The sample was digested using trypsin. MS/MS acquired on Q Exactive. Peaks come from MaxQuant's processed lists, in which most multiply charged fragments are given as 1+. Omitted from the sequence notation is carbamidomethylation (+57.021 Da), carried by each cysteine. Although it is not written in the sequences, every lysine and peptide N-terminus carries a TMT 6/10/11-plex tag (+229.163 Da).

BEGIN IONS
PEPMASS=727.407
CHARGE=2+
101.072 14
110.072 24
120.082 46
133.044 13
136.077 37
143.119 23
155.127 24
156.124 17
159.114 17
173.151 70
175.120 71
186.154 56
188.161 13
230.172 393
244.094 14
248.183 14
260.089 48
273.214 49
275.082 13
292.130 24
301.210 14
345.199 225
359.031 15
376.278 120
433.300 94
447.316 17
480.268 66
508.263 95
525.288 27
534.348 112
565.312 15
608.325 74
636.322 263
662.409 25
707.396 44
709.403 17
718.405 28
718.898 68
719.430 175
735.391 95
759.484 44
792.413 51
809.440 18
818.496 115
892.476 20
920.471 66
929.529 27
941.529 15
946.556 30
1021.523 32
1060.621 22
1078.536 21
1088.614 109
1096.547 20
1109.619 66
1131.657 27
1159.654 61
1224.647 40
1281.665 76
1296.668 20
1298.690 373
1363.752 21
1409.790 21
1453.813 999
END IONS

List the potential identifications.
DYQVGQTGK
Confidence: 0.99

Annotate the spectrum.
y1: 376.278
y2: 433.300
y3: 534.348
y4: 662.409
y5: 719.430
y6: 818.496
y7: 946.556
y8: 1109.619
b1: 345.199
b2: 508.263
b3: 636.322
b4: 735.391
b5: 792.413
b6: 920.471
b7: 1021.523
b8: 1078.536
y7-17: 929.529
a2: 480.268
a3: 608.325
a4: 707.396
a6: 892.476
precursor-18(2+): 718.405
precursor-17(2+): 718.898
precursor: 1453.813
imm(Q): 101.072
imm(Y): 136.077
whole tag: 230.172

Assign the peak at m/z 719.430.
The ion y5 accounts for m/z 719.430: the last 5 residues (GQTGK), charge 1+.

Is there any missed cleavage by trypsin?
No, none.

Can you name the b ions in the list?
b1, b2, b3, b4, b5, b6, b7 and b8.

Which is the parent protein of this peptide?
Electron transfer flavoprotein subunit alpha (fixB, Q0KDF9), residues 240 to 248.